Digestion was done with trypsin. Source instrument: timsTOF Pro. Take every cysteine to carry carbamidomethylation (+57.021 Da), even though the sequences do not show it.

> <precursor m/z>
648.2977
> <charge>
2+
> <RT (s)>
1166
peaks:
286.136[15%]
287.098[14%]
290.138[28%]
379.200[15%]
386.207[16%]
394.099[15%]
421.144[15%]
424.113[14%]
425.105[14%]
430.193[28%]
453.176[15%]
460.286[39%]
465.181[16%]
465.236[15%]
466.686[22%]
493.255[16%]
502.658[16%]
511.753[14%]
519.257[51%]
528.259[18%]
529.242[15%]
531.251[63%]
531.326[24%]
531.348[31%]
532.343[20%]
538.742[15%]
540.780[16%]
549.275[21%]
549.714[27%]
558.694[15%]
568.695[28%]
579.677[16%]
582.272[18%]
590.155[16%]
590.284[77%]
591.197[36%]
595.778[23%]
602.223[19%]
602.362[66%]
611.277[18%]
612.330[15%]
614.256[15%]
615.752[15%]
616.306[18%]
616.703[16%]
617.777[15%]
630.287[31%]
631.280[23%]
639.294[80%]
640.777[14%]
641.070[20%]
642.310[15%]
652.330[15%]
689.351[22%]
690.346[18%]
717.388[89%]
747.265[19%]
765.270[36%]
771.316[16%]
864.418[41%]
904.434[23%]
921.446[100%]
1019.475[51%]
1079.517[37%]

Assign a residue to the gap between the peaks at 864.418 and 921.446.
They sit 57.028 apart, and that matches glycine (G) (residue mass 57.021).

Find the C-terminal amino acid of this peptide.
R, that is, arginine.

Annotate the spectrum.
y(4) (460.286), y(5) (531.326), y(6) (602.362), y(7) (717.388), y(8) (864.418), y(9) (921.446), y(10)++ (511.753), y(11) (1079.517), b(8) (765.270), y(11)-H2O++ (531.251), y(12)-NH3++ (582.272), b(8)-H2O (747.265), precursor-H2O++ (639.294)

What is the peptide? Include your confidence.
DTGTGM[+15.9949]DAATIAR (very strong, 99%)

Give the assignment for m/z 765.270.
Identity of m/z 765.270: b(8) - the first 8 residues (DTGTGMDA), charge 1+.

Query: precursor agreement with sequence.
The m/z calculates to 648.2984, so the error is -1.1 ppm.